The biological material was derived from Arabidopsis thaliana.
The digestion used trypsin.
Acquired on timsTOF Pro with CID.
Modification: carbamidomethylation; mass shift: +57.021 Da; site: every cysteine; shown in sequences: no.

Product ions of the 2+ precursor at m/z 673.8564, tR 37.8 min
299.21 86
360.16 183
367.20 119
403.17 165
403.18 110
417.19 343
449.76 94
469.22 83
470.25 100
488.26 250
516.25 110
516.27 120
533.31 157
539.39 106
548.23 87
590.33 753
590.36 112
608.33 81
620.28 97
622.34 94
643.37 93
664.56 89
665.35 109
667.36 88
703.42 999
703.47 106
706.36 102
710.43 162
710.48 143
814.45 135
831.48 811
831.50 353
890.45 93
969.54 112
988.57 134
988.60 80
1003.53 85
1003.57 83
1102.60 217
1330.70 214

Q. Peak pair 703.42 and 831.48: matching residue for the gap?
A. Gap: 128.06 | Match: glutamine (Q) | Residue mass: 128.06

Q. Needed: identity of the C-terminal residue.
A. R, arginine.

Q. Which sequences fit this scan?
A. MLN(deam)GVQLGGTTVR, 0.95

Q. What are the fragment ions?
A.
  360.16 b3
  417.19 b4
  488.26 a5
  516.25 b5
  516.27 y5-NH3
  533.31 y5
  590.33 y6
  608.33 y12++
  665.35 p-NH3++
  703.42 y7
  814.45 y8-NH3
  831.48 y8
  969.54 y10-H2O
  1102.60 y11

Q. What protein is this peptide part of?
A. Polyadenylate-binding protein RBP45B (RBP45B, Q9SAB3), residues 315 to 327; number of other genes with the same peptide: 1.